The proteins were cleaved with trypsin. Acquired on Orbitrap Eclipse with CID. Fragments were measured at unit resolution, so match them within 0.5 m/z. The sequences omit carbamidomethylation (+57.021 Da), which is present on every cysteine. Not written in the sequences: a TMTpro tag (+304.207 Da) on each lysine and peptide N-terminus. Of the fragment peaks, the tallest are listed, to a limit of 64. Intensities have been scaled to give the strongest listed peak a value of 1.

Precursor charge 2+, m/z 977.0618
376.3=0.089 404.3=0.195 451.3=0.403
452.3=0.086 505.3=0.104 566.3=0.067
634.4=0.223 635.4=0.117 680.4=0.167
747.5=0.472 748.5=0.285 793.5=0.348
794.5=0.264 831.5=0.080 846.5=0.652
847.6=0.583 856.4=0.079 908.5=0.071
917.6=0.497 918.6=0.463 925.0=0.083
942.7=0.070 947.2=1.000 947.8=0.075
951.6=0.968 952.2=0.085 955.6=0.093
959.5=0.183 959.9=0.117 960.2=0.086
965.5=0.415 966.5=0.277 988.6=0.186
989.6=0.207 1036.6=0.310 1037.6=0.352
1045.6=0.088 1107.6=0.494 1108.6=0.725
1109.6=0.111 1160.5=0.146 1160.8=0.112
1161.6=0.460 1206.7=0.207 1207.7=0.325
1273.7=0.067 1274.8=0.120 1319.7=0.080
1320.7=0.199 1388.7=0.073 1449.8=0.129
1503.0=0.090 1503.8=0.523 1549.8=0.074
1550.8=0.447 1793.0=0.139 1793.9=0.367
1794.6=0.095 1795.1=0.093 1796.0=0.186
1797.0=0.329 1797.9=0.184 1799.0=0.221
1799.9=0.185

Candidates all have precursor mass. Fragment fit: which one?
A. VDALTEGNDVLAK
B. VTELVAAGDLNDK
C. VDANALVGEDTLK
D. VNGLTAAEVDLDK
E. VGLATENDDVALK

Answer: B

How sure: confident
Assignments: 376.3 (a1); 404.3 (b1); 451.3 (y1); 452.3 (y1 iso1); 505.3 (b2); 566.3 (y2); 634.4 (b3); 635.4 (b3 iso1); 680.4 (y3); 747.5 (b4); 748.5 (b4 iso1); 793.5 (y4); 846.5 (b5); 908.5 (y5); 917.6 (b6); 965.5 (y6); 966.5 (y6 iso1); 988.6 (b7); 1036.6 (y7); 1045.6 (b8); 1107.6 (y8); 1206.7 (y9); 1273.7 (b10); 1319.7 (y10); 1549.8 (y12)